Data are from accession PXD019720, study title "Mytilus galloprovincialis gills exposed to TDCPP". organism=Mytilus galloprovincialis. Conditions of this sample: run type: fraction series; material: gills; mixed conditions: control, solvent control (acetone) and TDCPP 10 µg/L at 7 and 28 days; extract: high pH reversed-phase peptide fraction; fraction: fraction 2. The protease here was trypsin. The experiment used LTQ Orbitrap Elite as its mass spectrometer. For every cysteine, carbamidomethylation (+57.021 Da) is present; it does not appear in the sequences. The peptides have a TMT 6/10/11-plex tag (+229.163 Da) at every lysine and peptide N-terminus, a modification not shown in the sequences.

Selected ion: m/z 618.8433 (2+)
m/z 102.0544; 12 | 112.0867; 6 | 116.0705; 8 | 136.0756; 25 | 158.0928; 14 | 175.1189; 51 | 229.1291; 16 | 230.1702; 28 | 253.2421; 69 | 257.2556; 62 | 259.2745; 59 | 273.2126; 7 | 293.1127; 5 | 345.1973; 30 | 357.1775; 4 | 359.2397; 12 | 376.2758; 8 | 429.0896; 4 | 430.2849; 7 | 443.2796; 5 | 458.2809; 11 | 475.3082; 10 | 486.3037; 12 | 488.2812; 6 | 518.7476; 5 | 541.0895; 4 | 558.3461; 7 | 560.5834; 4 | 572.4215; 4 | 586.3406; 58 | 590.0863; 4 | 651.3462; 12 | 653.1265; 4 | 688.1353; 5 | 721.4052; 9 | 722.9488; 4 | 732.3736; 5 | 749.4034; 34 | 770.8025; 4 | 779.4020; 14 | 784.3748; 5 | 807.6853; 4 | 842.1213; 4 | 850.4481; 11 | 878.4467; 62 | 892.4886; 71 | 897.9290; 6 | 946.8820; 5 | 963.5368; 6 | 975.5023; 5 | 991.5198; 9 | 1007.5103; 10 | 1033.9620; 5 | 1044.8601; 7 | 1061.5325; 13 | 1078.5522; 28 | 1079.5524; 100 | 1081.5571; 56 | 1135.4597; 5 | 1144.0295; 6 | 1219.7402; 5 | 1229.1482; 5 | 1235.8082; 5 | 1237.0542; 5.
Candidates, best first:
* DLQYELAR: 0.99
Theoretical neutral mass: 1235.6713 Da
Matched intensity: 46%
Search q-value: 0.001
Fragment matches: 102.0544 (immonium E), 112.0867 (immonium R-17), 136.0756 (immonium Y), 158.0928 (y1-17), 175.1189 (y1), 229.1291 (y2-17), 230.1702 (whole tag), 293.1127 (internal YE), 345.1973 (b1), 359.2397 (y3), 430.2849 (a2), 458.2809 (b2), 488.2812 (y4), 558.3461 (a3), 586.3406 (b3), 651.3462 (y5), 721.4052 (a4), 732.3736 (b4-17), 749.4034 (b4), 779.4020 (y6), 850.4481 (a5), 878.4467 (b5), 892.4886 (y7)